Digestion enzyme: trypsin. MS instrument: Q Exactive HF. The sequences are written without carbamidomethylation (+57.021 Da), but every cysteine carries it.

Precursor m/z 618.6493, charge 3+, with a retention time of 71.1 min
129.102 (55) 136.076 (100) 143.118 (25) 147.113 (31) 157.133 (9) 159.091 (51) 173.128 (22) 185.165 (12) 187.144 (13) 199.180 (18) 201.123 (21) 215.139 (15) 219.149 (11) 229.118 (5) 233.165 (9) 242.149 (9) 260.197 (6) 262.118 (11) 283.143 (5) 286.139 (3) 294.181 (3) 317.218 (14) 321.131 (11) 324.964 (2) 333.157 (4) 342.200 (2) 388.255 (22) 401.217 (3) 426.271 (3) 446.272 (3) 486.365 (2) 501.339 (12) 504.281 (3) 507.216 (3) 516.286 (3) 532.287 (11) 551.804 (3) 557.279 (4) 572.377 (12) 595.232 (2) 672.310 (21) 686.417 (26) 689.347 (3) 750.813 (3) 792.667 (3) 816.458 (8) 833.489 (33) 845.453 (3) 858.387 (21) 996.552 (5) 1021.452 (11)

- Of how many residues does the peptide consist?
  Residues: 16.

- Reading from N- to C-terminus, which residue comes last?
  K, lysine.

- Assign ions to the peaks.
  y1-18 = 129.102 | imm Y = 136.076 | y1 = 147.113 | imm W = 159.091 | internal LAG = 242.149 | y2 = 260.197 | internal FN = 262.118 | y3 = 317.218 | internal FNA = 333.157 | y4 = 388.255 | y5 = 501.339 | b5 = 557.279 | y6 = 572.377 | b6 = 672.310 | y7 = 686.417 | y8-17 = 816.458 | y8 = 833.489 | b7 = 858.387 | y9 = 996.552 | b8 = 1021.452

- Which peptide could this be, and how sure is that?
  KAGNWDWYFNALAGIK (prob. 0.99)

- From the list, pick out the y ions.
  y1, y2, y3, y4, y5, y6, y7, y8 and y9.

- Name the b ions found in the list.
  b5, b6, b7 and b8.

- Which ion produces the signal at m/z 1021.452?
  The signal at m/z 1021.452 is annotated b8: the first 8 residues (KAGNWDWY), charge 1+.